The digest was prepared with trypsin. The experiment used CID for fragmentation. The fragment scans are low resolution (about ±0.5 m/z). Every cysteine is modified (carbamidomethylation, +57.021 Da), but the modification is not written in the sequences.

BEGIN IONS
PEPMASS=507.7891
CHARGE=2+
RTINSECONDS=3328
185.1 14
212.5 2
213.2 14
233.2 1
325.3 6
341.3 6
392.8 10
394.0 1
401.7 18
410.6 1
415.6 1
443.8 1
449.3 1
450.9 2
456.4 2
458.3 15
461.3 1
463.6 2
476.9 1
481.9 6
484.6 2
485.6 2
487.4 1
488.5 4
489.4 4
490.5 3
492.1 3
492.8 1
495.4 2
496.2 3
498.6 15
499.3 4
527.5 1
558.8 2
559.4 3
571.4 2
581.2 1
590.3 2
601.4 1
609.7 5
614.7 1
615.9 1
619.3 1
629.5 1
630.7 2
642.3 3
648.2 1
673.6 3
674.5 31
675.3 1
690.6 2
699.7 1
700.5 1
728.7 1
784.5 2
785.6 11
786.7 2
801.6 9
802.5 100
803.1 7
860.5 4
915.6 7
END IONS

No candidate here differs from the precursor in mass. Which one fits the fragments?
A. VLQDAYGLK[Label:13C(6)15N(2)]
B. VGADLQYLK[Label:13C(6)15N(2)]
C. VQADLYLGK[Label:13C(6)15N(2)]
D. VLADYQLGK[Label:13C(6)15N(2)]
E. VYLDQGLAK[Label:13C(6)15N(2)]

Answer: A

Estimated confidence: 99%
Interpreted peaks:
802.5: y7
674.5: y6
401.7: y7 2+
498.6: parent-H2O 2+
458.3: y8 2+
213.2: b2
185.1: a2
785.6: y7-NH3
392.8: y7-H2O 2+
915.6: y8
341.3: b3
325.3: y3
860.5: b8
488.5: y4
559.4: y5
786.7: y7-NH3 isotope
784.5: y7-H2O
675.3: y6 isotope